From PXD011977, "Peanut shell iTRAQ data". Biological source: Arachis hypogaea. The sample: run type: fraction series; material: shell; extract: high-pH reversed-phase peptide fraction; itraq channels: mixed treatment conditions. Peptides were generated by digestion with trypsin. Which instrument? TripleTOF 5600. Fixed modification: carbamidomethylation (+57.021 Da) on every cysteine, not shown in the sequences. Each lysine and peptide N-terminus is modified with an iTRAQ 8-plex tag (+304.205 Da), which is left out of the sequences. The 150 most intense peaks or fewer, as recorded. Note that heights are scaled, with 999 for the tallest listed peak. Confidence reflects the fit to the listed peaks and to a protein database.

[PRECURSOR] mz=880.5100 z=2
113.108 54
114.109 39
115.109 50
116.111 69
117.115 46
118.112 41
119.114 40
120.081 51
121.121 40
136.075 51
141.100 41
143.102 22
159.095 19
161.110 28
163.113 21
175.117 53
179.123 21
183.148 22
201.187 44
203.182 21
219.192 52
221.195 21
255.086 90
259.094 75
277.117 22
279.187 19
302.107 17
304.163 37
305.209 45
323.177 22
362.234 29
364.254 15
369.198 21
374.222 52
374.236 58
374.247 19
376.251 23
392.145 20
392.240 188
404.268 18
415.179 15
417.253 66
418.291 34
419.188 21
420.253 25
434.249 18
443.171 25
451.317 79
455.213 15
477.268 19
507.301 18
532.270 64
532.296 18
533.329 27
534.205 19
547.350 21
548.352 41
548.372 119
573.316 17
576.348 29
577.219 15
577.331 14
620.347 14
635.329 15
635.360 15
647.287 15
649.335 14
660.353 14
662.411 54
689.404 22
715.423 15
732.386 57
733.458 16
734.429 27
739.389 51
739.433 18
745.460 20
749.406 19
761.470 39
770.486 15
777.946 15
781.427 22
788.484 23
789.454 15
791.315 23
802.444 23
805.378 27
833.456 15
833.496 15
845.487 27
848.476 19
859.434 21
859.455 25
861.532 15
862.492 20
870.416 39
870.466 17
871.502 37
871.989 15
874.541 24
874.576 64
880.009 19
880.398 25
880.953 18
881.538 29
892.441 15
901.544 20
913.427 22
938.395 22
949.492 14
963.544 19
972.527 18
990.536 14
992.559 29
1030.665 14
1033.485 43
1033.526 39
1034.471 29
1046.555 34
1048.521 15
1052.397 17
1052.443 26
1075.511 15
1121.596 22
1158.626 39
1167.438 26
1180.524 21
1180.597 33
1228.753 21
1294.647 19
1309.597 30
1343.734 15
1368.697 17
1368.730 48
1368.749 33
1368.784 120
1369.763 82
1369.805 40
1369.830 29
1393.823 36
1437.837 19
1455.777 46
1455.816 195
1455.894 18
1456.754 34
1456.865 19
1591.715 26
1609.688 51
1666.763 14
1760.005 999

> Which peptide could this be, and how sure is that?
1. SPLSVIVLDDIER (almost certain)

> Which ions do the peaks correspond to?
m/z 113.108: tag reporter
m/z 114.109: tag reporter
m/z 115.109: tag reporter
m/z 116.111: tag reporter
m/z 117.115: tag reporter
m/z 118.112: tag reporter
m/z 119.114: tag reporter
m/z 121.121: tag reporter
m/z 175.117: y1
m/z 304.163: y2
m/z 364.254: a1
m/z 392.240: b1
m/z 417.253: y3
m/z 532.270: y4
m/z 689.404: b4
m/z 770.486: b5-H2O
m/z 788.484: b5
m/z 859.455: y7
m/z 871.502: p-H2O++
m/z 871.989: p-NH3++
m/z 972.527: y8
m/z 1158.626: y10
m/z 1228.753: b9
m/z 1368.784: y12
m/z 1456.865: b11
m/z 1760.005: p

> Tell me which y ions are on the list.
y1, y2, y3, y4, y7, y8, y10 and y12.

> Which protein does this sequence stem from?
Vesicle-fusing ATPase (Ahy_B03g063224, A0A444ZWR3), residues 598 to 610 (not unique: other genes encoding it, 1).

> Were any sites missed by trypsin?
Zero.

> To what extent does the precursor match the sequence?
The theoretical m/z is 880.5090, which gives an error of +1.2 ppm.